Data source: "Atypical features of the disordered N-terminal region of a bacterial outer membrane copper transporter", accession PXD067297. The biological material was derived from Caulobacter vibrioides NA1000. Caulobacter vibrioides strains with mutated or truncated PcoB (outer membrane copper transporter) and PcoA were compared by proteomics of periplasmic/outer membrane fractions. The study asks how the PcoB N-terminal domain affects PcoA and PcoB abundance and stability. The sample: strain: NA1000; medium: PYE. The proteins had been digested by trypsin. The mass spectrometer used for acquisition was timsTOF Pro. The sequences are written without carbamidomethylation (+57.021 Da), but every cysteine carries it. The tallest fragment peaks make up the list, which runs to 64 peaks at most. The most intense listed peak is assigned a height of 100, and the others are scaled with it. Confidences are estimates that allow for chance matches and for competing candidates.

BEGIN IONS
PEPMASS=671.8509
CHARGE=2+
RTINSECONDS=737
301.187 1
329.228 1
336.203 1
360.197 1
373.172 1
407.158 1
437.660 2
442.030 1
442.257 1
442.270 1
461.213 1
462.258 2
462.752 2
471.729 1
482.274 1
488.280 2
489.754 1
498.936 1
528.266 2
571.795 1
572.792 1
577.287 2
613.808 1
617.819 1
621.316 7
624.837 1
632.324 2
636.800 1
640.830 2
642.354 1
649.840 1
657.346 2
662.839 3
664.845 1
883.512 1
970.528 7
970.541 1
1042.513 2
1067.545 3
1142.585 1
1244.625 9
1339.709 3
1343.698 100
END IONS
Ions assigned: y3 +GPK at 301.187, y8 at 883.512, y8++ at 442.257, y9 +S at 970.528, y11 +GD at 1142.585, y11++ at 571.795, b4 at 373.172, b10 at 1042.513, y10-H2O at 1067.545, y12-NH3++ at 613.808, parent-H2O++ at 662.839
Hits: {"VTGDSPVRTEGPK": "90%"}
PTMs: none
Theoretical neutral mass: 1341.6888 Da
Cleavages seen: 4 of 12
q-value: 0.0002
Residues the ladder does not order: V1-T2, G3-D4, P6-E10, G11-K13